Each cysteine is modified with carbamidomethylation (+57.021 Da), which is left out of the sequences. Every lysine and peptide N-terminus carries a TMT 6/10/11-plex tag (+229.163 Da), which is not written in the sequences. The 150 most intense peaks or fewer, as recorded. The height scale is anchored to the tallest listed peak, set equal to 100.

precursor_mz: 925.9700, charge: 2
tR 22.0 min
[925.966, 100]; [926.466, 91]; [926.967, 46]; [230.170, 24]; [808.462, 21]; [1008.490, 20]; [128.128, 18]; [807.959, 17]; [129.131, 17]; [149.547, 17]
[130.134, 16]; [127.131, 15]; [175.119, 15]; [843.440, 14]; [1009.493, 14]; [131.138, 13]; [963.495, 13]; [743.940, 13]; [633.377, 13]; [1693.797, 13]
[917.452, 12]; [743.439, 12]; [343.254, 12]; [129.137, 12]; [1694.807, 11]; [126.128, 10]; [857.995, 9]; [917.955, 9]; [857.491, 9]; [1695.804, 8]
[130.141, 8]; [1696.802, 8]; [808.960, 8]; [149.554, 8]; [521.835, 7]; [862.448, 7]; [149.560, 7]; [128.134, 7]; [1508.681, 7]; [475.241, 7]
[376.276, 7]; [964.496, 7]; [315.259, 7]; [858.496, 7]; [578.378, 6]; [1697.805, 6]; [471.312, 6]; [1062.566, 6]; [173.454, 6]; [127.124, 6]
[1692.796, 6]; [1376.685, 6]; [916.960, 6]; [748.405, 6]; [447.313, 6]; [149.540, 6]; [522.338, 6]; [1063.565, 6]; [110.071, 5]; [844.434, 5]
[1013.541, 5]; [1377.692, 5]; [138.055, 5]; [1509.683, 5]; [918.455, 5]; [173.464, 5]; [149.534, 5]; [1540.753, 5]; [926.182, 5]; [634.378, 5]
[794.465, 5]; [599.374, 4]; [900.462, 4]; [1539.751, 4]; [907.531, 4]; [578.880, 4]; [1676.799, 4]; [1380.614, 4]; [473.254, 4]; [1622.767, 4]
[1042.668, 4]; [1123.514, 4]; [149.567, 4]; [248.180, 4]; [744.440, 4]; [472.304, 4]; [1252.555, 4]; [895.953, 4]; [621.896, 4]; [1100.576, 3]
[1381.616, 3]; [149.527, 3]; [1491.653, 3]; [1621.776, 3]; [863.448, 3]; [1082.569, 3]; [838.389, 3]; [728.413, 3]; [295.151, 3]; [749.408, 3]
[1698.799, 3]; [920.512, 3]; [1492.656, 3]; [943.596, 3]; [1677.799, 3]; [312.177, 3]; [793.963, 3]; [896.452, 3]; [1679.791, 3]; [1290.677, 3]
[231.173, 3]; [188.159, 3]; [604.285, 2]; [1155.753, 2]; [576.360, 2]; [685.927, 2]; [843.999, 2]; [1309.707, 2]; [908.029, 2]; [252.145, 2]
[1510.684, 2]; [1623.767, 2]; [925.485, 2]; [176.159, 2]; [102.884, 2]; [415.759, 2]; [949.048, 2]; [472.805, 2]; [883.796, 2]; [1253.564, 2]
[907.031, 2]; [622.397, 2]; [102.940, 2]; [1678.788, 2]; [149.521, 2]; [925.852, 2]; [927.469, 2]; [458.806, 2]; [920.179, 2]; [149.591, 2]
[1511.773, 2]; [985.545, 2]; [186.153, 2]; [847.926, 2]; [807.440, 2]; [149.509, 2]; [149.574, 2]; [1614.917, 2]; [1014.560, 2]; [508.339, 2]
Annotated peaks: 925.966 precursor(2+), 926.466 precursor(2+)+i, 926.967 precursor(2+)+2i, 230.170 tag ion, 1008.490 y8, 128.128 reporter ion, 129.131 reporter ion, 130.134 reporter ion, 127.131 reporter ion, 175.119 y1, 843.440 b5, 1009.493 y8+i, 131.138 reporter ion, 917.452 precursor-NH3(2+), 343.254 b1, 129.137 reporter ion, 126.128 reporter ion, 917.955 precursor-NH3(2+)+i, 130.141 reporter ion, 128.134 reporter ion, 1508.681 y12, 475.241 y3, 315.259 a1, 471.312 b2, 127.124 reporter ion, 1376.685 b10, 916.960 precursor-H2O(2+), 110.071 immonium H, 1013.541 b7, 1377.692 b10+i, 1509.683 y12+i, 918.455 precursor-NH3(2+)+2i, 1540.753 b11+i, 599.374 b3, 900.462 b6, 1539.751 b11, 1676.799 b12, 1380.614 y11, 1123.514 y9, 1252.555 y10, 1100.576 b8, 1381.616 y11+i, 1491.653 y12-NH3, 1082.569 b8-H2O, 838.389 y6, 728.413 b4, 295.151 y2-NH3, 1492.656 y12-NH3+i, 1677.799 b12+i, 312.177 y2, 231.173 tag ion+i, 604.285 y4, 1510.684 y12+2i, 1253.564 y10+i, 927.469 precursor(2+)+3i, 985.545 a7
Peptide: LQQEDGISFEYHR [very strong]
PTMs: only the fixed ones; Precursor mass error: +5.0 ppm; Intensity explained: 57%; Bonds covered: 12 of 12; Source protein: Carboxypeptidase E (CPE, P16870); Protein positions: 43-55; Observed mass: 1849.925 Da; Residues the ladder does not order: none

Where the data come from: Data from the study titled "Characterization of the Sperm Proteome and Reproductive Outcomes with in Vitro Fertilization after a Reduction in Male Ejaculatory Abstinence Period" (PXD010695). The sample comes from Homo sapiens. The sample: material: sperm from semen; clinical group: normal. Peptides were produced with trypsin as the protease. Precursors were fragmented using HCD; instrument: Orbitrap Fusion.